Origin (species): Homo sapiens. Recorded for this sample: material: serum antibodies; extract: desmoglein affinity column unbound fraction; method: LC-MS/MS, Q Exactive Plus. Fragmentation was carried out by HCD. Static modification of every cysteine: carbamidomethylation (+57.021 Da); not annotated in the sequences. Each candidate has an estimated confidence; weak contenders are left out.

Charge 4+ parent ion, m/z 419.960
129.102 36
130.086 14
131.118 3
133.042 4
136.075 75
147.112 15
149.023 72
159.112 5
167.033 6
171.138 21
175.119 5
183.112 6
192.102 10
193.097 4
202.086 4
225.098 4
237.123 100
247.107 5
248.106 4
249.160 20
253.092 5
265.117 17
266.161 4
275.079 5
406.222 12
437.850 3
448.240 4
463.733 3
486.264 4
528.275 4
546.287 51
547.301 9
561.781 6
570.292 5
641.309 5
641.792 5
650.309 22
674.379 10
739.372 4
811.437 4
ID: TYICNVN[Deamidated]HKPSNTK - leaning, 70%; or TYICN[Deamidated]VNHKPSNTK - doubtful, 15%
Same sequence; the site is what is uncertain.
Measured neutral mass: 1675.811 Da
Interpreted peaks for the first candidate: 237.123 [a2], 136.075 [Imm-Y], 546.287 [y5], 129.102 [y1-H2O], 650.309 [y11 2+], 265.117 [b2], 147.112 [y1], 130.086 [y1-NH3], 406.222 [y7 2+], 674.379 [y6], 561.781 [y10-NH3 2+], 247.107 [b2-H2O], 253.092 [internal-N[Deamidated]H], 570.292 [y10 2+], 641.792 [y11-NH3 2+], 275.079 [internal-CN], 133.042 [Imm-C(cam)], 225.098 [internal-N[Deamidated]H-CO], 811.437 [y7], 528.275 [y5-H2O], 266.161 [internal-HK], 463.733 [y8 2+]